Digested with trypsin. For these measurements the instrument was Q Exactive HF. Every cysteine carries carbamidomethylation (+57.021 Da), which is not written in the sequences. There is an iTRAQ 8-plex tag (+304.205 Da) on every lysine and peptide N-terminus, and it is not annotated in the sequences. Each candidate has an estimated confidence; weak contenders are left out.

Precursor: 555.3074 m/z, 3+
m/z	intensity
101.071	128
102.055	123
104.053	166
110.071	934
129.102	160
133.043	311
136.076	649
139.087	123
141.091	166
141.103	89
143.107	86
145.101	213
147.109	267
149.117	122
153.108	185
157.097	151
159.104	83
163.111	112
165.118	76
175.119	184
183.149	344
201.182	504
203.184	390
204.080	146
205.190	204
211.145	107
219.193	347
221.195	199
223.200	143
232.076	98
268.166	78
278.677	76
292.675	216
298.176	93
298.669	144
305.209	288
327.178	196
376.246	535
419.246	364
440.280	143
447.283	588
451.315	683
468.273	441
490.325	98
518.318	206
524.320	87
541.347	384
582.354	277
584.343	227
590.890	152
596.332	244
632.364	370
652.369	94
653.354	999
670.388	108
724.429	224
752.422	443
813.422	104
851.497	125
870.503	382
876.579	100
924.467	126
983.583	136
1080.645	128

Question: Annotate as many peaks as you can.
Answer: 451.315 y1; 582.354 y2; 813.422 y4; 468.273 b1; 596.332 b2; 653.354 b3; 752.422 b4; 851.497 b5; 440.280 a1; 724.429 a4; 101.071 imm. Q; 104.053 imm. M; 133.043 imm. C(cam); 136.076 imm. Y; 305.209 tag ion

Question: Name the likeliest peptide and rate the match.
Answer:
1. YQGVVCAMK 0.99
Probably co-isolated: AAHPLSIEPIGVR, 3+, precursor 555.33. Ions: 175.119 y1; 447.283 b2; 541.347 y5; 584.343 b3; 670.388 y6; 870.503 y8; 983.583 y9